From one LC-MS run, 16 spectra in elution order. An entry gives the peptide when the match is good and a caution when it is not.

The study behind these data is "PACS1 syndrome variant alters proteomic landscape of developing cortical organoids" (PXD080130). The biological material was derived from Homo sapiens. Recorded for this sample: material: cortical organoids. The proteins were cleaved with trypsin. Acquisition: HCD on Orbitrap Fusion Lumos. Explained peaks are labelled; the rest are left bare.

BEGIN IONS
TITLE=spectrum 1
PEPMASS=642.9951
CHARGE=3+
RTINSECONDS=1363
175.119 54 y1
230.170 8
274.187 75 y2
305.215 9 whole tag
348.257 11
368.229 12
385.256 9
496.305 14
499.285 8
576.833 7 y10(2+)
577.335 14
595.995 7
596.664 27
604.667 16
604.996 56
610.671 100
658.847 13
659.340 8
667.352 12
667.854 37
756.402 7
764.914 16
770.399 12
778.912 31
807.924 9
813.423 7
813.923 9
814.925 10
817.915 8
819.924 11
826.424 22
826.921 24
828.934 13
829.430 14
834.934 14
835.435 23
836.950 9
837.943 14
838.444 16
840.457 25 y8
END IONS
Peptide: [+304.2071]-SS[+79.9663]SERRPATPAEVR - 0.35; else [+304.2071]-S[+79.9663]SSERRPATPAEVR - 0.35; else [+304.2071]-SSS[+79.9663]ERRPATPAEVR - 0.20

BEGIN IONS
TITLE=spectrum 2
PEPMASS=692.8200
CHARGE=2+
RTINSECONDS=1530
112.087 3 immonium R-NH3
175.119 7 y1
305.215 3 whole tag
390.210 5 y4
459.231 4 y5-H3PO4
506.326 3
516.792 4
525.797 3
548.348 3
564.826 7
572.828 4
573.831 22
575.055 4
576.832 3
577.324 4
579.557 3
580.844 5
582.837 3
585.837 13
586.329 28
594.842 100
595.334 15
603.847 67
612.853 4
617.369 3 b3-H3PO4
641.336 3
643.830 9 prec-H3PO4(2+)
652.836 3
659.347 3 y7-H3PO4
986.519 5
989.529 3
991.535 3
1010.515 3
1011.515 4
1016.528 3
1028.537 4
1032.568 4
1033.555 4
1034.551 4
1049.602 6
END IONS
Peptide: [+304.2071]-S[+79.9663]RSLS[+79.9663]GTGR - 0.65; else [+304.2071]-SRS[+79.9663]LS[+79.9663]GTGR - 0.20

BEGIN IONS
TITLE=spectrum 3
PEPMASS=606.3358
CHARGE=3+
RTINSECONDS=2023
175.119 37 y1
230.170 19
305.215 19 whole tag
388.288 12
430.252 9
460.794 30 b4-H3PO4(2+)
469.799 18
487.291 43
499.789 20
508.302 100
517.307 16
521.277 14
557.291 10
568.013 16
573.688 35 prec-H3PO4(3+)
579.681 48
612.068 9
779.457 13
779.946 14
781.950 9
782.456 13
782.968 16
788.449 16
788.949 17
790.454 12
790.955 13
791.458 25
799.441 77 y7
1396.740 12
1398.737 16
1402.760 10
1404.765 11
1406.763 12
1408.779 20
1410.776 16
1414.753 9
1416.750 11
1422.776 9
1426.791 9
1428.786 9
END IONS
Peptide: [+304.2071]-GK[+304.2071]GS[+79.9663]PQAQTVR - 0.60

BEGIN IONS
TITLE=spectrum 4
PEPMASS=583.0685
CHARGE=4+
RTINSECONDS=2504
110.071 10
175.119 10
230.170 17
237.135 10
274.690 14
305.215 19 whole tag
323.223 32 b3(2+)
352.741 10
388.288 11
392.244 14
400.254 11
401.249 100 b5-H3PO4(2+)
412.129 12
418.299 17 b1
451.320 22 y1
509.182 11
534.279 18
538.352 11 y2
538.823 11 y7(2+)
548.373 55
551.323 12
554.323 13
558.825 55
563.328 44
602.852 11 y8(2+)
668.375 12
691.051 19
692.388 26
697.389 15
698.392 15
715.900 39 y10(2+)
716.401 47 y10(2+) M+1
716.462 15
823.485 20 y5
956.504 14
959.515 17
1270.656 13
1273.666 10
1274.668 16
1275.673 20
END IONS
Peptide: [+304.2071]-LARSS[+79.9663]PEQPRPSTSK[+304.2071] - 0.95
PTMs: a TMTpro tag on the N-terminus, phosphorylation on S5 and a TMTpro tag on K15
Mass error: +0.0 ppm
Bond coverage: 8 of 14
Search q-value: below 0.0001
Order not fixed by the main ion series: A2-R3, S4-S5, P6-E7, P9-R10, P11-T13

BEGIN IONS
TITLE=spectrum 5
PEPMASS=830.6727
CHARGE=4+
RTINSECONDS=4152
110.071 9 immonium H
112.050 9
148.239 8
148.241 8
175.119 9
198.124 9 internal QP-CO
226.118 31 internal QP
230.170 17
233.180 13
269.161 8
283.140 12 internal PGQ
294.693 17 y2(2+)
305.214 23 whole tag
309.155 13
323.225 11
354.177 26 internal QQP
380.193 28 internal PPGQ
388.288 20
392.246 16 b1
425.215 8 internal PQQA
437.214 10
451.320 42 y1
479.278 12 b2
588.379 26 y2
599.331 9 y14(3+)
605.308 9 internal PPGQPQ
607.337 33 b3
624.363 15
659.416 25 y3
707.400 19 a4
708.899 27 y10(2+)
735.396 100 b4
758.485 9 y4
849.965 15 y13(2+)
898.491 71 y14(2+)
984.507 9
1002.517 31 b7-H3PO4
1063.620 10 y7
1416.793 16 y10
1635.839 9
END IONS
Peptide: [+304.2071]-SSQQPST[+79.9663]PQQAPPGQPQQGTFVAHK[+304.2071] - 0.70; else [+304.2071]-SSQQPS[+79.9663]TPQQAPPGQPQQGTFVAHK[+304.2071] - 0.30

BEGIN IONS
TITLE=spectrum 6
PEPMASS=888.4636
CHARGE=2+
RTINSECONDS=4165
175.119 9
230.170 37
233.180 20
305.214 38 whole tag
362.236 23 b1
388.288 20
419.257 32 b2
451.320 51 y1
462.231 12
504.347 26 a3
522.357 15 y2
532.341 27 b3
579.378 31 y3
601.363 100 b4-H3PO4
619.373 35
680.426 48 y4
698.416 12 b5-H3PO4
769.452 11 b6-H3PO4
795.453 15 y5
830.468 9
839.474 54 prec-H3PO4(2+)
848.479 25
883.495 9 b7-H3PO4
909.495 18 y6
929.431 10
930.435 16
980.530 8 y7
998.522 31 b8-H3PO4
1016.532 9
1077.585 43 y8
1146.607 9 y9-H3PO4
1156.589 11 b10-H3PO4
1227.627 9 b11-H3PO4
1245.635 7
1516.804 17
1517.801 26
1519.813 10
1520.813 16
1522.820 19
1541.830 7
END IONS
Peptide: [+304.2071]-GGLS[+79.9663]PANDTGAK[+304.2071] - 0.99
PTMs: a TMTpro tag on the N-terminus, phosphorylation on S4 and a TMTpro tag on K12
Mass error: +0.8 ppm
Bond coverage: 11 of 11
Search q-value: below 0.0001
Order not fixed by the main ion series: none

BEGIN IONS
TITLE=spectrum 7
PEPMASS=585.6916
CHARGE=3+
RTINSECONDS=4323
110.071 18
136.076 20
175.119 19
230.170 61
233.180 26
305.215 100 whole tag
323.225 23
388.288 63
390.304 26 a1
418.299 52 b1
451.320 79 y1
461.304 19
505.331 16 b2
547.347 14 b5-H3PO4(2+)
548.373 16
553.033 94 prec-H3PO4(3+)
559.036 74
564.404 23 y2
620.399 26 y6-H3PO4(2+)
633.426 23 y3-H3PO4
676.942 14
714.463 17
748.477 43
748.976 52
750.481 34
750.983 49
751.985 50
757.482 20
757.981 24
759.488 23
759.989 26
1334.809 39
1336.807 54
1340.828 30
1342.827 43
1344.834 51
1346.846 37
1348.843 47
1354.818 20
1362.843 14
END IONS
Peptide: [+304.2071]-ISSK[+304.2071]S[+79.9663]LK[+304.2071] - 0.90; else [+304.2071]-ISS[+79.9663]K[+304.2071]SLK[+304.2071] - 0.10
PTMs: a TMTpro tag on the N-terminus, a TMTpro tag on K4, phosphorylation on S5 and a TMTpro tag on K7
Mass error: +0.3 ppm
Bond coverage: 4 of 6
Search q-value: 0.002
Order not fixed by the main ion series: S3-S5

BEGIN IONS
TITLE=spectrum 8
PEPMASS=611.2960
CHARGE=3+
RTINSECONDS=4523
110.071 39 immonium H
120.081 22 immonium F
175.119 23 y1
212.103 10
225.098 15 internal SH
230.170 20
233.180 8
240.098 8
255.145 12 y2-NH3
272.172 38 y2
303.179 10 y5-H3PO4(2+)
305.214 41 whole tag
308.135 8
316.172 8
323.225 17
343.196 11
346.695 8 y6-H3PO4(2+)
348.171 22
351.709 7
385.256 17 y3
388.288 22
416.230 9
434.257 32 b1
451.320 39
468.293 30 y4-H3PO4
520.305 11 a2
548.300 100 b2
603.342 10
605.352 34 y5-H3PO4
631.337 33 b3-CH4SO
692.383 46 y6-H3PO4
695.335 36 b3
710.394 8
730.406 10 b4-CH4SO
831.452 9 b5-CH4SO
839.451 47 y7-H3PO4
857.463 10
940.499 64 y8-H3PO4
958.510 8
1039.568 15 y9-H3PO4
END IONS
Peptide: [+304.2071]-ENM[+15.9949]VTFSHT[+79.9663]LPR - 0.99
PTMs: a TMTpro tag on the N-terminus, oxidation on M3 and phosphorylation on T9
Mass error: +0.1 ppm
Bond coverage: 6 of 11
Order not fixed by the main ion series: V4-T9

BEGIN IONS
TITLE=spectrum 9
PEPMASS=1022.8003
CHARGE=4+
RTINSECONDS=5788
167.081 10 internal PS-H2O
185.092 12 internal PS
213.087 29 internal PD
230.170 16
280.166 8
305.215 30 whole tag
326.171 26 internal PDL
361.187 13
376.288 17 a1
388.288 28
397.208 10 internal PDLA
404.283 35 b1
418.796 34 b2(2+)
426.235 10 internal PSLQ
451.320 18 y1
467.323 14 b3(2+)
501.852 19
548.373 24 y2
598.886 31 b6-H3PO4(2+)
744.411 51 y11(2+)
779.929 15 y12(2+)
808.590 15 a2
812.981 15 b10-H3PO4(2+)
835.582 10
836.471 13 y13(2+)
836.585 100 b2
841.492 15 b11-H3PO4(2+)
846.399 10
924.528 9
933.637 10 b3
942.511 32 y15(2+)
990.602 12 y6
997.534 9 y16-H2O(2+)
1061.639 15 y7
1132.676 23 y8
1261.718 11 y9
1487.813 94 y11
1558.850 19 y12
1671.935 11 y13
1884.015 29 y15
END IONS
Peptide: [+304.2071]-VK[+304.2071]PPPS[+79.9663]PTTEGPSLQPDLAPEEAAGTQRPK[+304.2071] - 0.95
PTMs: a TMTpro tag on the N-terminus, a TMTpro tag on K2, phosphorylation on S6 and a TMTpro tag on K30
Mass error: -2.2 ppm
Bond coverage: 13 of 29
Order not fixed by the main ion series: P4-Q15, P16-D17, P20-E21, G25-R28

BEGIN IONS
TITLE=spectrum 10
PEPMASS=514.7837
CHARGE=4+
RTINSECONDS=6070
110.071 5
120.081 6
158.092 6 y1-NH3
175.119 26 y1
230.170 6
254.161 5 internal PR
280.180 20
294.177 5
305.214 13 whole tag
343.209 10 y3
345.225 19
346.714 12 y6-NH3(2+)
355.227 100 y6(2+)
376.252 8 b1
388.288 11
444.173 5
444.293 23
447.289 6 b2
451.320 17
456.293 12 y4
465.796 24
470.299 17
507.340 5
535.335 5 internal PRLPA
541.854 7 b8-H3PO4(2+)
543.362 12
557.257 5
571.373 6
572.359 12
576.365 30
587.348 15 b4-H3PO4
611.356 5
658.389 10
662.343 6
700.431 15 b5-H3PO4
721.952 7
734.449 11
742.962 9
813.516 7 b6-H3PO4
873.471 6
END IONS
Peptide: [+304.2071]-AAS[+79.9663]ALLLRS[+79.9663]PRLPAR - 0.99
PTMs: a TMTpro tag on the N-terminus, phosphorylation on S3 and phosphorylation on S9
Mass error: -1.1 ppm
Bond coverage: 6 of 14
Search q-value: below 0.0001
Order not fixed by the main ion series: S3-S9, P10-R11, P13-A14

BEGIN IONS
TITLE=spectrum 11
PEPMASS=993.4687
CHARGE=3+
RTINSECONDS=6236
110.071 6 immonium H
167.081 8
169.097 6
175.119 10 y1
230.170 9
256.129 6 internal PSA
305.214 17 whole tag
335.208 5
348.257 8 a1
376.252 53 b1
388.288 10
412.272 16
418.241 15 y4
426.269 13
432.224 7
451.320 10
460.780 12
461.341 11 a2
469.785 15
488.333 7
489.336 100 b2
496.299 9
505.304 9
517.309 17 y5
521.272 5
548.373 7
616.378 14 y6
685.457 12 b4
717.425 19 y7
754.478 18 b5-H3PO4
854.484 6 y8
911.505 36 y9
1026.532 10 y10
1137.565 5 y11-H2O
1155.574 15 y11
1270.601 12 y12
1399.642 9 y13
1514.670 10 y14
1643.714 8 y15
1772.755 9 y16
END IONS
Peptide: [+304.2071]-AIPVS[+79.9663]PSAVEEDEDEDGHTVVATAR - 0.98
PTMs: a TMTpro tag on the N-terminus and phosphorylation on S5
Mass error: -1.2 ppm
Bond coverage: 17 of 24
Order not fixed by the main ion series: P3-V4, S5-V9, A22-A24

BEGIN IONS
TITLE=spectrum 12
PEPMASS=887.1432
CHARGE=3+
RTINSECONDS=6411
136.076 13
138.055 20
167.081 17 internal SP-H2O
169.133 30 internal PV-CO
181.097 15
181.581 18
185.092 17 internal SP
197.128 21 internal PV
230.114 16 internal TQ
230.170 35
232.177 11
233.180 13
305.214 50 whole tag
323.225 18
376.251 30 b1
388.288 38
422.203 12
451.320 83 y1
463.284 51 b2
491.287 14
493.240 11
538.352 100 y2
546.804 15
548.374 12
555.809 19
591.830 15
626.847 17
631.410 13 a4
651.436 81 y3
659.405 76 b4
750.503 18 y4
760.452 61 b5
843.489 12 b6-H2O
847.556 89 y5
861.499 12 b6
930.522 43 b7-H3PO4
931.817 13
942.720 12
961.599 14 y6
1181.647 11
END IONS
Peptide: [+304.2071]-ASPVTTS[+79.9663]PTAATTQNPVLSK[+304.2071] - 0.90
PTMs: a TMTpro tag on the N-terminus, phosphorylation on S7 and a TMTpro tag on K20
Mass error: -1.8 ppm
Bond coverage: 11 of 19
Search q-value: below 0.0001
Order not fixed by the main ion series: P3-V4, S7-Q14

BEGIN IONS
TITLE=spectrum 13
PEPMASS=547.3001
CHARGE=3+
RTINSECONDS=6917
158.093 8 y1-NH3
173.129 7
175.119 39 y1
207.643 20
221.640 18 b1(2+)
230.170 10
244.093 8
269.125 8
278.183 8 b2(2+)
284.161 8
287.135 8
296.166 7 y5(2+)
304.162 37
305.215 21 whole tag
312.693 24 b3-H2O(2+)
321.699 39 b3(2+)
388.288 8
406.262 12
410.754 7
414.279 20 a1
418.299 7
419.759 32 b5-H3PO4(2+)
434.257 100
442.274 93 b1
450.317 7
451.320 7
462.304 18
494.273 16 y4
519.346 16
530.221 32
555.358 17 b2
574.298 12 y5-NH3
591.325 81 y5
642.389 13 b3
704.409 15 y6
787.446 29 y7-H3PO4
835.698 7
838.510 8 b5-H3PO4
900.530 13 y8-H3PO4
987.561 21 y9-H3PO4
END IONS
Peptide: [+304.2071]-HISLT[+79.9663]LPATFR - 0.99
PTMs: a TMTpro tag on the N-terminus and phosphorylation on T5
Mass error: -2.1 ppm
Bond coverage: 7 of 10
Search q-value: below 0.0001
Order not fixed by the main ion series: L4-T5, A8-F10

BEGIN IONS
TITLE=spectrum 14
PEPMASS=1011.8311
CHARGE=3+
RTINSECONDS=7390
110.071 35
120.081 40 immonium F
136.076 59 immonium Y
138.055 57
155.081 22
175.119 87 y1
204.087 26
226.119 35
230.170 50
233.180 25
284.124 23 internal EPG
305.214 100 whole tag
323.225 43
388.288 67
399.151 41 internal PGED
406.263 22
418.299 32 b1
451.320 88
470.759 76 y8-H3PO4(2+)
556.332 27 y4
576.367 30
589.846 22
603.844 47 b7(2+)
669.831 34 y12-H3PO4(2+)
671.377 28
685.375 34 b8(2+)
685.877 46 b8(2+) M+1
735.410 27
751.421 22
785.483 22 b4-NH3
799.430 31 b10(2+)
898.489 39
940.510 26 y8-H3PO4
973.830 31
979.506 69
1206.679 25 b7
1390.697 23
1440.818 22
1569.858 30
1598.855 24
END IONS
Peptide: [+304.2071]-LIRDFQEYVEPGEDFPAS[+79.9663]PQRR - 0.90
PTMs: a TMTpro tag on the N-terminus and phosphorylation on S18
Mass error: -0.1 ppm
Bond coverage: 6 of 21
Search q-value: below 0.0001
Order not fixed by the main ion series: I2-E7, V9-E10, P11-S18, P19-R21

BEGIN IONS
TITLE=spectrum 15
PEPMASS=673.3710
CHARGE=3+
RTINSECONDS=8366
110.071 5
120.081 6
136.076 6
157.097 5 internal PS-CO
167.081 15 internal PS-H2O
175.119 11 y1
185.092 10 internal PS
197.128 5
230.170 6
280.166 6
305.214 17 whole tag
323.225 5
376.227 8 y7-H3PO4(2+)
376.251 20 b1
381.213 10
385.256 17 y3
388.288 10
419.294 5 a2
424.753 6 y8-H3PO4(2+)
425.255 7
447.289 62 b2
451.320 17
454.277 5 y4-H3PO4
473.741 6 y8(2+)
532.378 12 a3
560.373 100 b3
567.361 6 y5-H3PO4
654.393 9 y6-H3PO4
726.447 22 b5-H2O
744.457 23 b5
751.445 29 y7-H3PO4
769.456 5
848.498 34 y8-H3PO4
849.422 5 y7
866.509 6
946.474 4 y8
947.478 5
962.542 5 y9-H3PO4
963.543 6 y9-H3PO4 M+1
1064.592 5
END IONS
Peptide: [+304.2071]-AALPSLTNPPSLS[+79.9663]PIR - 0.99
PTMs: a TMTpro tag on the N-terminus and phosphorylation on S13
Mass error: -1.1 ppm
Bond coverage: 8 of 15
Order not fixed by the main ion series: P4-S5, L6-N8, P10-S13, P14-I15

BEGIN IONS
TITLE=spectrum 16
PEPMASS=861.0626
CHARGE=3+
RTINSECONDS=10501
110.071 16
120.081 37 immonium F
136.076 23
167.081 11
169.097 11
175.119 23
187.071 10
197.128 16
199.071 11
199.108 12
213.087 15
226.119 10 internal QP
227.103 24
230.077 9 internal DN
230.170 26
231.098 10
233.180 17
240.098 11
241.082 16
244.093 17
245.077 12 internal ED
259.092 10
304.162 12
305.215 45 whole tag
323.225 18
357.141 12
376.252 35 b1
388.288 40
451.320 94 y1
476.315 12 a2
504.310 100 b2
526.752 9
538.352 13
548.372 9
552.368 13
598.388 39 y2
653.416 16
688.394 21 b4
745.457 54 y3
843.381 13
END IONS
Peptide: [+304.2071]-AQPSS[+79.9663]S[+79.9663]EDELDNVFFK[+304.2071] - 0.80; else [+304.2071]-AQPS[+79.9663]S[+79.9663]SEDELDNVFFK[+304.2071] - 0.05